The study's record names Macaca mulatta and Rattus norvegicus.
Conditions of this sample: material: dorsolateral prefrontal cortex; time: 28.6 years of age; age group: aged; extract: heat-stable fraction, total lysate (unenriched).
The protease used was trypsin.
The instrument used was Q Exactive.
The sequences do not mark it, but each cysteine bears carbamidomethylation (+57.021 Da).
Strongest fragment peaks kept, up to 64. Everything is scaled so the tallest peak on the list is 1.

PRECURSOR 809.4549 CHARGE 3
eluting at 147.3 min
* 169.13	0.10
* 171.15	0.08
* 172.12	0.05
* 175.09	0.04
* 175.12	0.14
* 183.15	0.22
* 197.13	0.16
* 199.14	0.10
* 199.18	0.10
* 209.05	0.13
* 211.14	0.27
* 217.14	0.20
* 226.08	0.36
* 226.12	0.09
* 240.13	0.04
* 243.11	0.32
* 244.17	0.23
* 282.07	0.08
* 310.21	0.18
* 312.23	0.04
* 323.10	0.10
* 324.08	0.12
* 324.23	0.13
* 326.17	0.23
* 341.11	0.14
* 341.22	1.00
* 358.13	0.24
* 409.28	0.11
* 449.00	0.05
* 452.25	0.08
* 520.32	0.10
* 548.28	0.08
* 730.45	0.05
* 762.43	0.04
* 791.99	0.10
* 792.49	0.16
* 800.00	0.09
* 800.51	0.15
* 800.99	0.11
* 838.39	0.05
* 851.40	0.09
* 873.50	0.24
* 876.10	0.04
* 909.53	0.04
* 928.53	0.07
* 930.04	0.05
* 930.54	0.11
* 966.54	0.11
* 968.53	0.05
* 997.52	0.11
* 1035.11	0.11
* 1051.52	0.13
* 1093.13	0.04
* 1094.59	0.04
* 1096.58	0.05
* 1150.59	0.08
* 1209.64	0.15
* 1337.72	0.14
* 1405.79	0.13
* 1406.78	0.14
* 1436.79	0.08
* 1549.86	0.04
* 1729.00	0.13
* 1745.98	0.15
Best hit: NQDPILPVLVKDQGPMVLQPPK (confidence 0.99)
Theoretical neutral mass: 2425.3403 Da
Intensity explained: 61%
Bonds covered: 13 of 21
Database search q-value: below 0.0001
Measured neutral mass: 2425.343 Da
Order taken from the database: N1-Q2, P4-I5, P7-V8, P15-Q19, P21-K22
Marked peaks:
* 169.13	0.10 (int. PV-CO)
* 171.15	0.08 (?)
* 172.12	0.05 (?)
* 175.09	0.04 (?)
* 175.12	0.14 (?)
* 183.15	0.22 (int. PI-CO)
* 197.13	0.16 (int. PV)
* 199.14	0.10 (?)
* 199.18	0.10 (?)
* 209.05	0.13 (?)
* 211.14	0.27 (int. PI)
* 217.14	0.20 (?)
* 226.08	0.36 (b2-NH3)
* 226.12	0.09 (int. QP)
* 240.13	0.04 (?)
* 243.11	0.32 (b2)
* 244.17	0.23 (y2)
* 282.07	0.08 (?)
* 310.21	0.18 (int. LPV)
* 312.23	0.04 (int. VLV)
* 323.10	0.10 (?)
* 324.08	0.12 (?)
* 324.23	0.13 (int. PIL)
* 326.17	0.23 (int. DPI)
* 341.11	0.14 (b3-NH3)
* 341.22	1.00 (y3)
* 358.13	0.24 (b3)
* 409.28	0.11 (int. PVLV)
* 449.00	0.05 (?)
* 452.25	0.08 (y4-NH3)
* 520.32	0.10 (?)
* 548.28	0.08 (?)
* 730.45	0.05 (?)
* 762.43	0.04 (?)
* 791.99	0.10 (?)
* 792.49	0.16 (?)
* 800.00	0.09 (?)
* 800.51	0.15 (?)
* 800.99	0.11 (?)
* 838.39	0.05 (?)
* 851.40	0.09 (?)
* 873.50	0.24 (y16++)
* 876.10	0.04 (?)
* 909.53	0.04 (y8)
* 928.53	0.07 (?)
* 930.04	0.05 (y17++)
* 930.54	0.11 (y17++ M+1)
* 966.54	0.11 (y9)
* 968.53	0.05 (?)
* 997.52	0.11 (?)
* 1035.11	0.11 (y19++)
* 1051.52	0.13 (?)
* 1093.13	0.04 (?)
* 1094.59	0.04 (y10)
* 1096.58	0.05 (?)
* 1150.59	0.08 (?)
* 1209.64	0.15 (y11)
* 1337.72	0.14 (y12)
* 1405.79	0.13 (?)
* 1406.78	0.14 (?)
* 1436.79	0.08 (y13)
* 1549.86	0.04 (y14)
* 1729.00	0.13 (?)
* 1745.98	0.15 (y16)